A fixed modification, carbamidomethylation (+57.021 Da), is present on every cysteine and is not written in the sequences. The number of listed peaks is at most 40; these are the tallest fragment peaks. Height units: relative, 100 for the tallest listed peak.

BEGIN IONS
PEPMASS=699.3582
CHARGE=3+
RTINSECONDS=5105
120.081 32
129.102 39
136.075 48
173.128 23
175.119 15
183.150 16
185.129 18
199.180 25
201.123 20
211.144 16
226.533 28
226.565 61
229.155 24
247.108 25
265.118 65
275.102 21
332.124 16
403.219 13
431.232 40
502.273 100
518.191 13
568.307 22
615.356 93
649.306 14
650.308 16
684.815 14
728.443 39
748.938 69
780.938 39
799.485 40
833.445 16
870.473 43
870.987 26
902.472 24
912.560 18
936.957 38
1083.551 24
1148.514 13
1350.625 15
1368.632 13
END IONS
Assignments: 175.119 y1; 431.232 y4; 502.273 y5; 615.356 y6; 728.443 y7; 799.485 y8; 912.560 y9; 780.938 y14^2; 902.472 y17^2; 649.306 b11^2; 1368.632 b12; 684.815 b12^2; 748.938 y14-CH4SO^2; 275.102 b2-H2O; 332.124 b3-H2O; 518.191 b5-H2O; 1350.625 b12-H2O; 265.118 a2; 185.129 int LA; 120.081 F immonium; 136.075 Y immonium
Ranked matches: {"EYGADPM[+15.9949]RFTLAILAAQGR": 0.99}
Precursor error: +0.3 ppm; Explained intensity: 60%; Cleavages seen: 9 of 18; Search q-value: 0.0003; Species: Fervidobacterium changbaicum; Measured neutral mass: 2095.053 Da; Specificity: one end was not made by the enzyme

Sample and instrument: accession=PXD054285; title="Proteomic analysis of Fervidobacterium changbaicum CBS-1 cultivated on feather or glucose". Organism: Fervidobacterium changbaicum. The sample: strain: CBS-1; genome: CP026721. Digestion protease: trypsin. Instrument: Orbitrap Exploris 480.